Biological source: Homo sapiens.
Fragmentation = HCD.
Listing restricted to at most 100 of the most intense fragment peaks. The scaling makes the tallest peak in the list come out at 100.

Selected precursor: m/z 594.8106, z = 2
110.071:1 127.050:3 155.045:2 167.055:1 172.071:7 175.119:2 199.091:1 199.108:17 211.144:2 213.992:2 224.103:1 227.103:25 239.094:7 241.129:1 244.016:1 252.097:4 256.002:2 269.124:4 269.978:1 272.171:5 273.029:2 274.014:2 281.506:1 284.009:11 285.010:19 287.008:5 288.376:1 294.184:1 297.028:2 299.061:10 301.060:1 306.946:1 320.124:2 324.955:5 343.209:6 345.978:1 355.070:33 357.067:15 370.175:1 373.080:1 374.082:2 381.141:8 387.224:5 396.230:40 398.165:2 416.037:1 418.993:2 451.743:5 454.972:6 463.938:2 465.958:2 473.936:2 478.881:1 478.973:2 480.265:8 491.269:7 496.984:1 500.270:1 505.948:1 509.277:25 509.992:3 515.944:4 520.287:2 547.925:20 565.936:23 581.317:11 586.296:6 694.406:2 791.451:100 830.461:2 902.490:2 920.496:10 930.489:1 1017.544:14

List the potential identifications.
GNPEPLTHAPR
Match confidence: 0.99

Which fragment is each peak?
- 110.071: immonium H
- 155.045: b2-NH3
- 172.071: b2
- 175.119: y1
- 199.108: PE-CO internal
- 211.144: PL internal
- 227.103: PE internal
- 241.129: a3
- 252.097: b3-NH3
- 269.124: b3
- 272.171: y2
- 343.209: y3
- 381.141: b4-NH3
- 387.224: y7-H2O++
- 396.230: y7++
- 398.165: b4
- 451.743: y8-H2O++
- 480.265: y4
- 500.270: y9-H2O++
- 509.277: y9++
- 520.287: PLTHA internal
- 581.317: y5
- 586.296: precursor-NH3++
- 791.451: y7
- 902.490: y8-H2O
- 920.496: y8
- 1017.544: y9